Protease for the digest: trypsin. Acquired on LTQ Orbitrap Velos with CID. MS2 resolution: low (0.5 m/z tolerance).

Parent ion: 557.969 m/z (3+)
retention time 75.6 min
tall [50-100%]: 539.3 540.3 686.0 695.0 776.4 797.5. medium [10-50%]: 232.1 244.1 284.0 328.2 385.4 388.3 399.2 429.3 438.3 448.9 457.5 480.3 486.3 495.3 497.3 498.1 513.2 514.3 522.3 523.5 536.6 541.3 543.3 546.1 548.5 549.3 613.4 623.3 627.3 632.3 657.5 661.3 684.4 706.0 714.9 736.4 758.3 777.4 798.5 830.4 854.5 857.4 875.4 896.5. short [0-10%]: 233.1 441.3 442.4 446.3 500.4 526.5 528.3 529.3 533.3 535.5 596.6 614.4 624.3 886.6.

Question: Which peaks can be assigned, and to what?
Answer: 244.1 y2+ | 399.2 b8++ | 438.3 y8++ | 446.3 y4+ | 448.9 b9++ | 480.3 b5+ | 523.5 y10++ | 627.3 b6+ | 657.5 b13++ | 661.3 y6+ | 684.4 b7+ | 695.0 y13++ | 706.0 b14-H2O++ | 714.9 b14++ | 758.3 y7-H2O+ | 776.4 y7+ | 777.4 y7+ isotope | 797.5 b8+ | 798.5 b8+ isotope | 875.4 y8+ | 896.5 b9+

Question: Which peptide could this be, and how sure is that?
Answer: LGIPVFGIVDTNSDPK
Estimated probability: 99%
Competing matches: n/a

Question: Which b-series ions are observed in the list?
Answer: b5, b6, b7, b8, b9, b13 and b14.